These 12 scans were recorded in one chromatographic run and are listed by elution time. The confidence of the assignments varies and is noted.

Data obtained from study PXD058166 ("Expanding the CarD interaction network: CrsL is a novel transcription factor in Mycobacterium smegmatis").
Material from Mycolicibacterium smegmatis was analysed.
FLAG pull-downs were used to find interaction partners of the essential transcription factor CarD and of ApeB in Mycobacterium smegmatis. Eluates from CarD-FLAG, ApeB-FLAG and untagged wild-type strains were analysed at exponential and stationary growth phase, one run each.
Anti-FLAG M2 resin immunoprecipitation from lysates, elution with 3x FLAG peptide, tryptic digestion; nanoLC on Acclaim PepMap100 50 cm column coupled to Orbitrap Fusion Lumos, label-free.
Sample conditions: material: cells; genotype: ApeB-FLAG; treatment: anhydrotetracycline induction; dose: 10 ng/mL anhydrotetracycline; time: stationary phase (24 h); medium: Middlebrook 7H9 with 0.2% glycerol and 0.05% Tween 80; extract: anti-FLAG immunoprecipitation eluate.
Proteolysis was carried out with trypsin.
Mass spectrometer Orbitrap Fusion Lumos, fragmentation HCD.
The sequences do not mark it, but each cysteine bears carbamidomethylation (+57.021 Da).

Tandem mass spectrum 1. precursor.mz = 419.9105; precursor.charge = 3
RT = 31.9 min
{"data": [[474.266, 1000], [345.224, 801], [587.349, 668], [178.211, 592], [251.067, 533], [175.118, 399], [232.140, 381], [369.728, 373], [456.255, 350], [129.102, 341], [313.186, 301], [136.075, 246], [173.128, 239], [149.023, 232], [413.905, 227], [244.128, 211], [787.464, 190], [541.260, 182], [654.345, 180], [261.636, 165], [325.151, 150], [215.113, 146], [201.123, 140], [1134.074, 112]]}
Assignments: 173.128 SL-CO internal | 175.118 y1 | 201.123 SL internal | 215.113 y2-NH3 | 232.140 y2 | 244.128 DK internal | 325.151 b3-H2O | 345.224 y3 | 413.905 precursor-H2O+++ | 456.255 y4-H2O | 474.266 y4 | 541.260 b5-NH3 | 587.349 y5 | 654.345 b6-NH3 | 787.464 y7
What it could be:
#1 QVDKSLLELGR: confident, 99%

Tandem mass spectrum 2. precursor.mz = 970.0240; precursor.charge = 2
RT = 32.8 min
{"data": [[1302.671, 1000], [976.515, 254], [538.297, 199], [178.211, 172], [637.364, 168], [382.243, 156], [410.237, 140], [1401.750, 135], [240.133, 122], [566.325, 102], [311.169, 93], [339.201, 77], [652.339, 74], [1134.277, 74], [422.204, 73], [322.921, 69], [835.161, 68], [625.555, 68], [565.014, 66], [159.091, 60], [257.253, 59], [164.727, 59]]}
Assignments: 240.133 b3 | 311.169 b4 | 339.201 PAAV internal | 382.243 a5 | 410.237 b5 | 538.297 b6 | 566.325 PAAVQV internal | 637.364 b7 | 976.515 y10 | 1302.671 y14 | 1401.750 y15
What it could be:
#1 APAAVQVPASAPSPAPPSAPR: probable, 90%

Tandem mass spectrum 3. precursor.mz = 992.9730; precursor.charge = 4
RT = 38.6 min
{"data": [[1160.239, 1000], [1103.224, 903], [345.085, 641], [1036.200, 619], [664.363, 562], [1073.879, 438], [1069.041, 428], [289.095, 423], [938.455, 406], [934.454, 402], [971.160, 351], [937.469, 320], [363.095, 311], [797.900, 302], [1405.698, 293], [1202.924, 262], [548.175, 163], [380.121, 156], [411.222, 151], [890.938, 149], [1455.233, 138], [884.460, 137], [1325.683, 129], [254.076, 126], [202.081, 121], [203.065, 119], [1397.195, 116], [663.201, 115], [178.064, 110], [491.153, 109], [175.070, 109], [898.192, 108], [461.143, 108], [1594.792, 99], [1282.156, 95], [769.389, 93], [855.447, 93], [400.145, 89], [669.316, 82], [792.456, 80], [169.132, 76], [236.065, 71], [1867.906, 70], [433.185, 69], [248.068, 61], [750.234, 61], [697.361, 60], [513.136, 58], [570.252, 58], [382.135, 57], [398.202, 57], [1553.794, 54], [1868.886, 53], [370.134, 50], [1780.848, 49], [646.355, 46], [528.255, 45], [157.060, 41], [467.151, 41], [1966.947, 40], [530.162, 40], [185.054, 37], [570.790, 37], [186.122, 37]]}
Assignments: 175.070 a2 | 185.054 b2-H2O | 186.122 GK internal | 202.081 SGG internal | 203.065 b2 | 248.068 SC internal | 289.095 CQ internal | 345.085 b3-H2O | 363.095 b3 | 411.222 y3 | 433.185 CSGK internal | 461.143 CQGD internal | 491.153 b4 | 530.162 b5-H2O | 548.175 b5 | 646.355 y6-H2O | 663.201 b6 | 664.363 y6 | 697.361 y12++ | 750.234 b7 | 769.389 y14++ | 792.456 y7 | 797.900 y15++ | 890.938 y16++ | 934.454 y17++ | 937.469 y26+++ | 1069.041 y20++ | 1073.879 y31+++ | 1160.239 y34+++ | 1202.924 y35+++ | 1325.683 y25++ | 1397.195 y26-NH3++ | 1405.698 y26++ | 1455.233 y27++ | 1594.792 y15 | 1867.906 y17
What it could be:
#1 DSCQGDSGGPVVCSGKLQGIVSWGSGCAQKNKPGVYTK: confident, 99%

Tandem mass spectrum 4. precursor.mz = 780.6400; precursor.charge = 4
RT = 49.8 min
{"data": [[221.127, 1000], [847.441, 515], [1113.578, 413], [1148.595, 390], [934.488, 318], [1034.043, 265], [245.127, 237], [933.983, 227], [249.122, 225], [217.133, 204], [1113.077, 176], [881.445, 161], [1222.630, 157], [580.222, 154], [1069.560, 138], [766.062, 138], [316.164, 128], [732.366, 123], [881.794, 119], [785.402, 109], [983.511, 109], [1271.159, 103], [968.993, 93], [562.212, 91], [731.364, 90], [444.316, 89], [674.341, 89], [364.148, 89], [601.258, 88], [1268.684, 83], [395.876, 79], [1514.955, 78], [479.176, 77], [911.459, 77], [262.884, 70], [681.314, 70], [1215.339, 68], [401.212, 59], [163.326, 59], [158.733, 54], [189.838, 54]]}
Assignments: 217.133 PF-CO internal | 221.127 a2 | 245.127 PF internal | 249.122 b2 | 316.164 PFA internal | 364.148 b3 | 444.316 y4 | 479.176 b4 | 562.212 b5-H2O | 580.222 b5 | 766.062 y22+++ | 847.441 y24+++ | 933.983 y17++ | 934.488 y17++ isotope | 983.511 y9 | 1034.043 y19++ | 1069.560 y20++ | 1113.077 y21++ | 1113.578 y21++ isotope | 1148.595 y22++ | 1268.684 y12
What it could be:
#1 TFDDTPFASASIAQVHYATLHSGEEVVVK: probable, 90%

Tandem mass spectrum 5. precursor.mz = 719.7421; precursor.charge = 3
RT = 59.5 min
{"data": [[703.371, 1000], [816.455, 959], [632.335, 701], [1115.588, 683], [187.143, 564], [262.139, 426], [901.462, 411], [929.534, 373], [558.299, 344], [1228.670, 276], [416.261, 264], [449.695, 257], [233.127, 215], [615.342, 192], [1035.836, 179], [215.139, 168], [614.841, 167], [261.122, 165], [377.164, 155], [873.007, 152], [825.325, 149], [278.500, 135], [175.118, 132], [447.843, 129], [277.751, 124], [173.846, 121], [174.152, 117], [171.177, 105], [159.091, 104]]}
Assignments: 175.118 y1 | 187.143 a2 | 215.139 b2 | 416.261 y4 | 558.299 b11++ | 614.841 b12++ | 615.342 b12++ isotope | 632.335 y6 | 703.371 y7 | 816.455 y8 | 929.534 y9 | 1115.588 b11 | 1228.670 b12
What it could be:
#1 TISALKDGTIDILIATDVAAR: probable, 90%

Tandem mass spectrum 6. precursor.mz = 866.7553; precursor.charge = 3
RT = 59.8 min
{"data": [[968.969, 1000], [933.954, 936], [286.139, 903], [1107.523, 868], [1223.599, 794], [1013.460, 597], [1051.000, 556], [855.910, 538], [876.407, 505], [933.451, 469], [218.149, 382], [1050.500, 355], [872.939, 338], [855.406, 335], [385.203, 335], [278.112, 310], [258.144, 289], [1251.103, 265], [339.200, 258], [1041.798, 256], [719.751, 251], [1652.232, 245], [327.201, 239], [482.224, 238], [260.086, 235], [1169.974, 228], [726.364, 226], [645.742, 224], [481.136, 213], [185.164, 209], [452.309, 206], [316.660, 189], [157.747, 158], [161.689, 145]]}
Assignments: 218.149 y2 | 258.144 a3 | 260.086 SGD internal | 278.112 NY internal | 286.139 b3 | 327.201 LVN internal | 385.203 b4 | 482.224 b5-NH3 | 855.406 y15++ | 855.910 y15++ isotope | 876.407 y7 | 933.451 y17++ | 933.954 y17++ isotope | 968.969 y18++ | 1013.460 y8 | 1050.500 y19++ | 1051.000 y19++ isotope | 1107.523 y20++ | 1223.599 y10
What it could be:
#1 GDLVNYAGVSGDLNPIHWDDEIAK: probable, 90%

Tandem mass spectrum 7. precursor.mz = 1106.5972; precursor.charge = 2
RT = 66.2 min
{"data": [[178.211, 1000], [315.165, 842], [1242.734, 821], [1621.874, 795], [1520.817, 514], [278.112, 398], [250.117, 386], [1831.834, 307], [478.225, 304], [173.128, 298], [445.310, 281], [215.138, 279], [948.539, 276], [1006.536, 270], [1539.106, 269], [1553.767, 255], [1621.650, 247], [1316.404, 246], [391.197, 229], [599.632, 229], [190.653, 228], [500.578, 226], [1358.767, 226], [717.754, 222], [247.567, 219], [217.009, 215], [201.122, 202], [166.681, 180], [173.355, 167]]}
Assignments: 173.128 a2 | 201.122 b2 | 215.138 IT internal | 250.117 NY-CO internal | 278.112 NY internal | 315.165 b3 | 391.197 NYI internal | 445.310 y4 | 478.225 b4 | 1006.536 y19++ | 1242.734 y13 | 1520.817 y15 | 1621.874 y16
What it could be:
#1 TVNYITYDGGGDLLTALLGKK: probable, 90%

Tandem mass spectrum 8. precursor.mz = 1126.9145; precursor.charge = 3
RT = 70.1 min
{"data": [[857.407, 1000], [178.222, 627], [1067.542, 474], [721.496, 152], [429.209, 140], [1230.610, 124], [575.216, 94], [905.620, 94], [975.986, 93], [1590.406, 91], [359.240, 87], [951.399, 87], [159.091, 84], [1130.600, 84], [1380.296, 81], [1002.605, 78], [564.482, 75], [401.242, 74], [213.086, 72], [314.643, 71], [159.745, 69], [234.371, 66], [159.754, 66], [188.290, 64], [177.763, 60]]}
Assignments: 213.086 DP internal | 359.240 y3 | 429.209 y8++ | 721.496 b7 | 857.407 y8 | 905.620 b9 | 1067.542 y10 | 1230.610 y11
What it could be:
#1 KLGIPVIAILDTNCDPDVVDYPIPGNDDAIR: possible, 60%

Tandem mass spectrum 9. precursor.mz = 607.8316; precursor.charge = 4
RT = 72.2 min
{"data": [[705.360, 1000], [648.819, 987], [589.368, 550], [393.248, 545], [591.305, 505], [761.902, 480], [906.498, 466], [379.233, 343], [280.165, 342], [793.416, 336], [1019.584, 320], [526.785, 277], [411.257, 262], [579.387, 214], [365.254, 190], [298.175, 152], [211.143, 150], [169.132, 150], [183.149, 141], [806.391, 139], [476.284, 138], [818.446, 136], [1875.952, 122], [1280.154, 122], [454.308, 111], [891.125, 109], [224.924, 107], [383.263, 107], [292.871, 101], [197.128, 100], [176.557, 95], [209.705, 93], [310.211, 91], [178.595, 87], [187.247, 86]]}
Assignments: 197.128 b2-H2O | 526.785 y9++ | 591.305 y10++ | 648.819 y11++ | 705.360 y12++ | 761.902 y13++ | 793.416 b8 | 818.446 y14++ | 906.498 b9 | 1019.584 b10
What it could be:
#1 ITAEHGALLILDEVMTGFRVSR: probable, 90%

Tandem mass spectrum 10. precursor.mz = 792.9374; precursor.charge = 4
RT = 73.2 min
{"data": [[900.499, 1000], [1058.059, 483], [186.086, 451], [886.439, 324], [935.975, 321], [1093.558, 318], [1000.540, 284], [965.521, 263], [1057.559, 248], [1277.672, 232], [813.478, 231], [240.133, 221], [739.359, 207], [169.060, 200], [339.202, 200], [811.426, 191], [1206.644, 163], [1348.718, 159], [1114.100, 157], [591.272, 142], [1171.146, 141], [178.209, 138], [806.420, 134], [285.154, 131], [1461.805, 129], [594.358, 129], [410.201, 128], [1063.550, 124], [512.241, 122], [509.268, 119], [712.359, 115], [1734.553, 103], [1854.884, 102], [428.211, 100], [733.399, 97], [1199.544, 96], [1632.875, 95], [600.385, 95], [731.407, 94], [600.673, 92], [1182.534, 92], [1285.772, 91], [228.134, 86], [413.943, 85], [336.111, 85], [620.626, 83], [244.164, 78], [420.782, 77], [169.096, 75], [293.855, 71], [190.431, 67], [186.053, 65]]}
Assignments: 169.060 b2-NH3 | 169.096 PA internal | 186.086 b2 | 228.134 QV internal | 240.133 PAA internal | 244.164 y2 | 285.154 b3 | 339.202 PAAV internal | 428.211 INAE internal | 600.385 y5 | 600.673 y17+++ | 712.359 b8-H2O | 731.407 y13++ | 811.426 b9-H2O | 900.499 y17++ | 1000.540 y19++ | 1057.559 y20++ | 1058.059 y20++ isotope | 1093.558 y9 | 1114.100 y21++ | 1206.644 y10 | 1277.672 y11 | 1348.718 y12 | 1461.805 y13
What it could be:
#1 GQVSAVSTVLINAEPAAVLAAISDYQTVRPK: probable, 90%

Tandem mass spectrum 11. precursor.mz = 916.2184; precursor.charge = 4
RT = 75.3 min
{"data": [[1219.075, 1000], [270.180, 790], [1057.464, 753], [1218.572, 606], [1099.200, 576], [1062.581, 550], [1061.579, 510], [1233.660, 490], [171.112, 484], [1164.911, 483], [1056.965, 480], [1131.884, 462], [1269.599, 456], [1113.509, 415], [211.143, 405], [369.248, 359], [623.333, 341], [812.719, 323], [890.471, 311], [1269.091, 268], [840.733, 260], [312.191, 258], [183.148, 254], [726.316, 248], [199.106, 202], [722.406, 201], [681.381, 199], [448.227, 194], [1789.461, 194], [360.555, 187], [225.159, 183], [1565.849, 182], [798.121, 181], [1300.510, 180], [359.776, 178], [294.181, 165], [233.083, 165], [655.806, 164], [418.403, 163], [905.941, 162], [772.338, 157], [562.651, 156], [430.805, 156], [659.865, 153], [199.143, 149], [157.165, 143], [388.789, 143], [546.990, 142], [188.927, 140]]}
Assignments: 171.112 b2 | 270.180 b3 | 369.248 b4 | 623.333 y5 | 681.381 y12++ | 722.406 y6 | 890.471 y16++ | 1061.579 y9 | 1062.581 y9 isotope | 1233.660 y11
What it could be:
#1 AVVVIDDEDRENEGDLIFAAEKATPELVAFMVR: probable, 90%

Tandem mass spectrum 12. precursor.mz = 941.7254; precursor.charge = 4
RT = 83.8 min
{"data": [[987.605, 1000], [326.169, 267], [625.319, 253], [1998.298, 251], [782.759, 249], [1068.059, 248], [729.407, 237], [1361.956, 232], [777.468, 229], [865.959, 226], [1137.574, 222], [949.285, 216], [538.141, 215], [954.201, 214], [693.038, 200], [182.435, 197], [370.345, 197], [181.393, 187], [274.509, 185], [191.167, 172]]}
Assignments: 326.169 DPL internal | 625.319 b6 | 729.407 y13++ | 777.468 y7 | 865.959 y16++ | 987.605 y9 | 1068.059 y20++
What it could be:
#1 ADPLDLQGAGDQGLMFGYAIGDTPELMPLPIALAHR: possible, 60%